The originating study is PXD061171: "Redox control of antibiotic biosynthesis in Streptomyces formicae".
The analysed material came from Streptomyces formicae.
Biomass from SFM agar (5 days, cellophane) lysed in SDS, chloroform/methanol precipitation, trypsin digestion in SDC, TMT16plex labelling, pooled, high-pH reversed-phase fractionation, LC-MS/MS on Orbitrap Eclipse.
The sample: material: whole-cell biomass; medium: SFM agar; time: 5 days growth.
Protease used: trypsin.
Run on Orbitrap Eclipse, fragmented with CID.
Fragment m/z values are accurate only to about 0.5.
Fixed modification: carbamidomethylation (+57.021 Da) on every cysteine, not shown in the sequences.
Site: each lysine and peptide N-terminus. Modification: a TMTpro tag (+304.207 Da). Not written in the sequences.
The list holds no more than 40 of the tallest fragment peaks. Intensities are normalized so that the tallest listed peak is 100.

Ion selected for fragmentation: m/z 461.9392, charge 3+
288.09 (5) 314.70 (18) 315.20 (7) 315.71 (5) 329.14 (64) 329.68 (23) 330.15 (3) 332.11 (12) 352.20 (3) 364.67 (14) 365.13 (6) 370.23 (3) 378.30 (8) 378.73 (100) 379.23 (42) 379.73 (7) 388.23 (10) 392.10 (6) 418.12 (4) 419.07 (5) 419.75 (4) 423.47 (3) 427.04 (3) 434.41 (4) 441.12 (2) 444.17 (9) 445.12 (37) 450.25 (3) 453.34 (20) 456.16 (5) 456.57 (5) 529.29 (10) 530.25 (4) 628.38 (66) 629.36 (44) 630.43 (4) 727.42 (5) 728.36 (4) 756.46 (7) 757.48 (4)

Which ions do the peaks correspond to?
{"314.70": "y6^2", "329.14": "b3^2", "364.67": "y7^2", "378.73": "b4^2", "529.29": "b2", "530.25": "b2+i", "628.38": "y6", "727.42": "y7", "756.46": "b4", "757.48": "b4+i"}

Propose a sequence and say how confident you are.
SHQVPLSGVR - confident

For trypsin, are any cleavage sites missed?
No site was missed.

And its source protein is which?
Probable phosphoketolase (KY5_7543c, A0A291QLH4), residues 301 to 310.